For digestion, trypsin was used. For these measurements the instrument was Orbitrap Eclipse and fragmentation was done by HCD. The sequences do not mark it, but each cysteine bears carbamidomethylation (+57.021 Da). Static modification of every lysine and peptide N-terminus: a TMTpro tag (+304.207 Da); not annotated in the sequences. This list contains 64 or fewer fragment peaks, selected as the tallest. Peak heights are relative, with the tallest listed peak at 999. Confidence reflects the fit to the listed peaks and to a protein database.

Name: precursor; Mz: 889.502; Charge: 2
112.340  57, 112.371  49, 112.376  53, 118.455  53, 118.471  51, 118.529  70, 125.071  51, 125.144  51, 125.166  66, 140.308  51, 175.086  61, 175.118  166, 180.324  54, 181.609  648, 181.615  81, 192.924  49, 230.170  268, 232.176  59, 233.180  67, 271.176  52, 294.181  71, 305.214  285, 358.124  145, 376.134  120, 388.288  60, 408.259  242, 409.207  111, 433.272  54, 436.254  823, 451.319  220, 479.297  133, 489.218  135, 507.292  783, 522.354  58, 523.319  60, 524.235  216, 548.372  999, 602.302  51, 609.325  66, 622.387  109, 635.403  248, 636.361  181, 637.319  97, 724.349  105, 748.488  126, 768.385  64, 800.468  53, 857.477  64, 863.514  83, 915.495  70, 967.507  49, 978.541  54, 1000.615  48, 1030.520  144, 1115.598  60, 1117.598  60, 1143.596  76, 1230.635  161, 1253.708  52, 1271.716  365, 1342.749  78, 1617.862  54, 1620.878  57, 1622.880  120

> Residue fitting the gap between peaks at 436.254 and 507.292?
The step is 71.038; alanine (A) has residue mass 71.037 and matches it.

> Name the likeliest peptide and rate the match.
MAPPVDDLSPK - 99%

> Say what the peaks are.
294.181	PPV internal
305.214	tag ion
408.259	a1
409.207	PPVD internal
436.254	b1
451.319	y1
479.297	a2
507.292	b2
524.235	PPVDD internal
548.372	y2
635.403	y3
636.361	y9²⁺
637.319	PPVDDL internal
748.488	y4
800.468	b5
863.514	y5
915.495	b6
978.541	y6
1030.520	b7
1143.596	b8
1230.635	b9
1253.708	y9-H2O
1271.716	y9
1342.749	y10

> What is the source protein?
PHD finger protein 3 (PHF3, Q92576), residues 1125 to 1135.

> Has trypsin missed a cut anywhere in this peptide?
There are none.

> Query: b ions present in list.
b1, b2, b5, b6, b7, b8 and b9.